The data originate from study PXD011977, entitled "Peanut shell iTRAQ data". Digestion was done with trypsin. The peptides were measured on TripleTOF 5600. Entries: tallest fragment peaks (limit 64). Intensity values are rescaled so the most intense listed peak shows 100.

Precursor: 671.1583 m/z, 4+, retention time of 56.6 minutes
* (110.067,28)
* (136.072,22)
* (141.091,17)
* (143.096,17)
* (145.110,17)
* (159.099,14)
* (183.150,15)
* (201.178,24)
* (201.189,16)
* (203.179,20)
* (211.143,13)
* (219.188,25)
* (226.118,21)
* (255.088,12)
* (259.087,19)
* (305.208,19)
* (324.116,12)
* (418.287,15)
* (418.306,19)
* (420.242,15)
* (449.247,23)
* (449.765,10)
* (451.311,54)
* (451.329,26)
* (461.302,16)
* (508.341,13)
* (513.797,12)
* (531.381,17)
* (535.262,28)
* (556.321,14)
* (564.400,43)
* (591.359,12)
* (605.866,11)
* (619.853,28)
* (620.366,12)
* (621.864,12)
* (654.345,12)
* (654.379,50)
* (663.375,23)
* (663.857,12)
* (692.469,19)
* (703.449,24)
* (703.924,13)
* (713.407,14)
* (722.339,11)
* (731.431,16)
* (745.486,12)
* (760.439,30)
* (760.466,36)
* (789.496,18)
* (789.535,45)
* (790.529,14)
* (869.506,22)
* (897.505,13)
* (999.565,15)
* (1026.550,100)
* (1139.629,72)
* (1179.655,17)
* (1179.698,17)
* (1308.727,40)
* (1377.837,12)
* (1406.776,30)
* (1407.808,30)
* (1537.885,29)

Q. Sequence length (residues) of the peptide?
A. It contains 19 residues.

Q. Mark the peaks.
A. 1026.55 b7; 1139.63 b8; 451.31 y1; 564.40 y2; 1406.78 b11-H2O; 1537.89 b12; 619.85 b9^2; 663.38 b10^2; 869.51 a6; 461.30 b2; 897.51 b6

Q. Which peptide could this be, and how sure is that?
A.
  [+304.2054]-GVEIGHELVSVLLLEPQLK[+304.2054] [confident, 99%]

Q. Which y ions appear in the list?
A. y1 and y2.

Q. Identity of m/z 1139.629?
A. At m/z 1139.629: b8, corresponding to the first 8 residues (GVEIGHEL), charge 1+.